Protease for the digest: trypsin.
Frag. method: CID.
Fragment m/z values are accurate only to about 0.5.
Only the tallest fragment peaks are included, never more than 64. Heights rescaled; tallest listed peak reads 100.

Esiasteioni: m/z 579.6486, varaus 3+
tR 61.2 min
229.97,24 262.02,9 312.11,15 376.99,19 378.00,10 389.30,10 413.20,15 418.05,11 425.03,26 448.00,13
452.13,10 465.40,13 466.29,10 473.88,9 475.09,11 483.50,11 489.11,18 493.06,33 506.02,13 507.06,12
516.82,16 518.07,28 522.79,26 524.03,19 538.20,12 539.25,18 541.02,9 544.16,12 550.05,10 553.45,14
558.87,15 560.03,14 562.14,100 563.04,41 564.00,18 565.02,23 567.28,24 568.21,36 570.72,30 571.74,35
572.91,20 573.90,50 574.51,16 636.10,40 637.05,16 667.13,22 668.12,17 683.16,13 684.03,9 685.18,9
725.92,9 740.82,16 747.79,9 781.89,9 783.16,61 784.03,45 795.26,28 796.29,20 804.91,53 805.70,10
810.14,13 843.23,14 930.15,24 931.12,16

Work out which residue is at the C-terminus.
R (arginine).

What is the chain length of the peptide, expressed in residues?
15 residues in total.

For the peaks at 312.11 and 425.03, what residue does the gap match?
The difference is 112.92, which corresponds to leucine or isoleucine (L/I), residue mass 113.08.

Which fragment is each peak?
- 312.11: y2+
- 425.03: y3+
- 538.20: y4+
- 795.26: y6+
- 562.14: y10++
- 804.91: y14++
- 843.23: b8+
- 781.89: b14++
- 229.97: a2+
- 667.13: y5+ or b6-H2O+
- 573.90: precursor-H2O+++

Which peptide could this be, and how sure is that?
* KEDQLASAVQELLHR (almost certain, 99%)

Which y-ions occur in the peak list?
y2, y3, y4, y6, y10 and y14.